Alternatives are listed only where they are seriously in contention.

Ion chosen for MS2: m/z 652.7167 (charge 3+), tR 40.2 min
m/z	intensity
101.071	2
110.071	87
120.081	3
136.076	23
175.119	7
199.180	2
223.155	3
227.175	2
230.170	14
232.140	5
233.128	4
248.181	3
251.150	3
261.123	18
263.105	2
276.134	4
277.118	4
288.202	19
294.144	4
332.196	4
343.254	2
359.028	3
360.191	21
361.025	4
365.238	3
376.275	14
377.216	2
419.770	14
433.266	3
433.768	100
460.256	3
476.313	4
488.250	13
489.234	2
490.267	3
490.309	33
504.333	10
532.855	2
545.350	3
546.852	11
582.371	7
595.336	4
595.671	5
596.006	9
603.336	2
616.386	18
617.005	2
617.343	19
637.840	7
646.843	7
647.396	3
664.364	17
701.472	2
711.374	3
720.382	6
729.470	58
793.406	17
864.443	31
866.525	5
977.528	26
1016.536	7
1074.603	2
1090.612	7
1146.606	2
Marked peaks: 376.275 is y1+ | 504.333 is y2+ | 664.364 is y3+ | 793.406 is y4+ | 864.443 is y5+ | 977.528 is y6+ | 1090.612 is y7+ | 545.350 is b3+ | 616.386 is b4+ | 729.470 is b5+ | 866.525 is b6+ | 433.768 is b6++ | 490.309 is b7++ | 546.852 is b8++ | 582.371 is b9++ | 701.472 is a5+ | 199.180 is II-CO internal | 223.155 is LH-CO internal | 227.175 is II internal | 251.150 is LH internal | 101.071 is imm(Q) | 110.071 is imm(H) | 230.170 is cleaved tag
Top candidate: (tmt)-TTLALHIIAEC(cam)QK(tmt) (prob. 99%)
PTMs: a TMT 6/10/11-plex tag on the N-terminus, carbamidomethylation on C11 and a TMT 6/10/11-plex tag on K13
Chemical formula: C81[13C]8H152N20[15N]2O24S
Theoretical neutral mass: 1955.1280 Da
Share of listed intensity explained: 65%
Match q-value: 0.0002
Protein: Protein RecA (recA, A0ABX6NL52)
Organism: Oceanidesulfovibrio marinus

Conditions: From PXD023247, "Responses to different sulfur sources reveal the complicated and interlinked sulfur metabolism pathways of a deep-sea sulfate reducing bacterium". Sample from Oceanidesulfovibrio marinus. The sample: run type: fraction series; strain: CS1; material: cells. The sample was digested using trypsin. Precursors were fragmented using HCD; instrument: Q Exactive Plus.